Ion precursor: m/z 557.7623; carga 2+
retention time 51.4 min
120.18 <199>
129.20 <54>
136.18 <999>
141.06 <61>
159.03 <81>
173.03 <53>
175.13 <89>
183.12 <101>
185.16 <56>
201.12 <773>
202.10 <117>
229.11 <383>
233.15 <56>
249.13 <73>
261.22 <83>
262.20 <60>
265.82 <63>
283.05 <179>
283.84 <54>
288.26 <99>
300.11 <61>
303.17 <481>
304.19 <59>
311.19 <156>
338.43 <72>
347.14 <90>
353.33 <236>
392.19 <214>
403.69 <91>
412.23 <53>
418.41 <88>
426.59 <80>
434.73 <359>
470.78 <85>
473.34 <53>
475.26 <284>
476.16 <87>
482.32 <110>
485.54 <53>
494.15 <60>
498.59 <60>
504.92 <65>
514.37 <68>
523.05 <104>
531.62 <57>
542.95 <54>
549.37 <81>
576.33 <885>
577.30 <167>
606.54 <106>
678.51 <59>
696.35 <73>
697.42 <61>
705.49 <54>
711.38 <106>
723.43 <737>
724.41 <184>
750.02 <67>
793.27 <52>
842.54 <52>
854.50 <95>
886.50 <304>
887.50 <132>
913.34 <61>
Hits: {"DLYFTGDGAR": "99%"}
Modified residues: none; Theoretical neutral mass: 1113.5091 Da; Precursor mass error: +0.9 ppm; Bonds covered: 6 of 9; Source protein: Acetyl-coenzyme A synthetase (acsA, A9W5V0); Residues: 493-502; Taxon: Methylorubrum extorquens; Measured neutral mass: 1113.510 Da; Order not shown by the fragments: D1-L2, G6-D7, G8-A9
Peak labels:
120.18 <199> [imm(F)]
129.20 <54> [unassigned]
136.18 <999> [imm(Y)]
141.06 <61> [unassigned]
159.03 <81> [unassigned]
173.03 <53> [unassigned]
175.13 <89> [y1]
183.12 <101> [unassigned]
185.16 <56> [unassigned]
201.12 <773> [a2]
202.10 <117> [unassigned]
229.11 <383> [b2]
233.15 <56> [unassigned]
249.13 <73> [unassigned]
261.22 <83> [unassigned]
262.20 <60> [unassigned]
265.82 <63> [unassigned]
283.05 <179> [unassigned]
283.84 <54> [unassigned]
288.26 <99> [unassigned]
300.11 <61> [unassigned]
303.17 <481> [y3]
304.19 <59> [unassigned]
311.19 <156> [unassigned]
338.43 <72> [unassigned]
347.14 <90> [unassigned]
353.33 <236> [y7-H2O^2]
392.19 <214> [b3]
403.69 <91> [unassigned]
412.23 <53> [unassigned]
418.41 <88> [unassigned]
426.59 <80> [unassigned]
434.73 <359> [y8-H2O^2]
470.78 <85> [unassigned]
473.34 <53> [unassigned]
475.26 <284> [y5]
476.16 <87> [y5+i]
482.32 <110> [unassigned]
485.54 <53> [unassigned]
494.15 <60> [unassigned]
498.59 <60> [unassigned]
504.92 <65> [unassigned]
514.37 <68> [unassigned]
523.05 <104> [unassigned]
531.62 <57> [unassigned]
542.95 <54> [unassigned]
549.37 <81> [unassigned]
576.33 <885> [y6]
577.30 <167> [y6+i]
606.54 <106> [unassigned]
678.51 <59> [unassigned]
696.35 <73> [unassigned]
697.42 <61> [unassigned]
705.49 <54> [unassigned]
711.38 <106> [unassigned]
723.43 <737> [y7]
724.41 <184> [y7+i]
750.02 <67> [unassigned]
793.27 <52> [unassigned]
842.54 <52> [unassigned]
854.50 <95> [unassigned]
886.50 <304> [y8]
887.50 <132> [y8+i]
913.34 <61> [unassigned]

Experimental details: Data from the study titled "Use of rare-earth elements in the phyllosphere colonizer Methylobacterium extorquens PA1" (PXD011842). This sample is of Methylorubrum extorquens PA1 origin. Digested with trypsin. Instrument used: Orbitrap Fusion. Fragmentation used: HCD. Fragment m/z values are accurate only to about 0.5.